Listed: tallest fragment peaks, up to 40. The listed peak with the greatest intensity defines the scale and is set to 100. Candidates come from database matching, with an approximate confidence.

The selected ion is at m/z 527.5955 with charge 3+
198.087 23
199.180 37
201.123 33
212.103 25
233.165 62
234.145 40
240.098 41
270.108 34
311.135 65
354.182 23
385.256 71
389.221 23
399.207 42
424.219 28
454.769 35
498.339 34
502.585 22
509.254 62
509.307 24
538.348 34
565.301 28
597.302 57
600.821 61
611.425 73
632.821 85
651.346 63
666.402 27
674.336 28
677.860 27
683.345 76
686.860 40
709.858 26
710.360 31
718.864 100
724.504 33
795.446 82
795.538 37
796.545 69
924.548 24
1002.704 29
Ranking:
* GSATAWLRDELM(ox)SK, 90%
PTMs: oxidation on M12
Chemical formula: C67H109N19O23S
Share of listed intensity explained: 37%
Bonds covered: 5 of 13
Protein match: Phosphomethylpyrimidine synthase (thiC, Q8KCH9)
Position in protein: 481-494
Species: Chlorobaculum tepidum
Neutral mass: 1579.765 Da
Assigned peaks: b3-H2O 198.09, y2 234.15, y9-CH4SO++ 565.30, y9++ 597.30, y10-CH4SO++ 600.82, y10++ 632.82, y11-CH4SO++ 651.35, y11-H2O++ 674.34, y11++ 683.35, y12-CH4SO++ 686.86, y12-H2O++ 709.86, y12-H2O++ iso1 710.36, y12++ 718.86
Probable co-eluting peptide: EQALIIPIR, charge 2, m/z 526.83; its peaks: y3 385.26, y4 498.34, y5 611.43, y6 724.50

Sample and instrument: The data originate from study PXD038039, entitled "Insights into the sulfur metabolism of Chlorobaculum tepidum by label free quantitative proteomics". The sample material stems from Chlorobaculum tepidum TLS. Sample details: material: whole cell lysate; time: 40 hours post incubation. The protease here was trypsin. The spectra were recorded with HCD fragmentation.